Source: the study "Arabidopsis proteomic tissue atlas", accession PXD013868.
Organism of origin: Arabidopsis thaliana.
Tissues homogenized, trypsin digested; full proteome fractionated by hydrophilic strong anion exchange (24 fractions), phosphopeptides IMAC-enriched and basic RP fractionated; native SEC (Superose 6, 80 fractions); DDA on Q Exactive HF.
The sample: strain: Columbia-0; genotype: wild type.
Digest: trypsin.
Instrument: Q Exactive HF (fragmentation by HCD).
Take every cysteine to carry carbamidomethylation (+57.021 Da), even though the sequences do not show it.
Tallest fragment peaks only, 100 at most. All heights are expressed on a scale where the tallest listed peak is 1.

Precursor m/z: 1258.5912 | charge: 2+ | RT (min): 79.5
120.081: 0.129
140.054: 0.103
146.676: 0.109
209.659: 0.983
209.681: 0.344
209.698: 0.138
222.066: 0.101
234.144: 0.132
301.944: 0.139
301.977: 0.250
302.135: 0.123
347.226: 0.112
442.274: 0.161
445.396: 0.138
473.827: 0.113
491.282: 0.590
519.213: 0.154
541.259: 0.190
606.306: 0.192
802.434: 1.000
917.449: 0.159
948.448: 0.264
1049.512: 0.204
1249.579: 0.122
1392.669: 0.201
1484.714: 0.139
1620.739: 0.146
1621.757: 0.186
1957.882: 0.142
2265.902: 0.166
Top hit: SDVASVASADEFEYKDPVDGSISK (0.90)
Modified residues: none
Formula: C108H166N26O43
Monoisotopic mass: 2515.1602 Da
Matched intensity: 44%
Backbone bonds with an ion: 9 of 23
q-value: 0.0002
Neutral mass: 2515.168 Da
Order not fixed by the main ion series: S1-V3, A4-V6, A7-E11, F12-K15, P17-V18, G20-S21, S23-K24
Identified fragments:
  120.081 immonium F
  234.144 y2
  302.135 b3
  347.226 y3
  491.282 y5
  541.259 b6-18
  606.306 y6
  802.434 y8
  917.449 y9
  1249.579 prec-18^2
  1484.714 y13
  1957.882 y18